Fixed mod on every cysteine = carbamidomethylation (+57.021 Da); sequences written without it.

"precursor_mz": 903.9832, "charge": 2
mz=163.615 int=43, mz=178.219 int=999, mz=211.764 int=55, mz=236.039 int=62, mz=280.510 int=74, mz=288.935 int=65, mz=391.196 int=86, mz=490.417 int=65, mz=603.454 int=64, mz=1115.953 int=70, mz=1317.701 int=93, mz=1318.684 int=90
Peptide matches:
1. VYQVTEQQISEK[GG]LK (confidence 0.55)
Measured neutral mass: 1805.952 Da
Peak labels: 391.196 -> b3 | 1317.701 -> y10

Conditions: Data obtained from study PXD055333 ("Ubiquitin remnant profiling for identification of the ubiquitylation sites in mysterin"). The biological source of the sample is Homo sapiens. Recorded for this sample: strain: HEK293T; material: cells; genotype: mysterin wild type overexpression; extract: K-ε-GG ubiquitin remnant peptide enrichment. The protease used was trypsin. Instrument and fragmentation method: Orbitrap Fusion Lumos, HCD.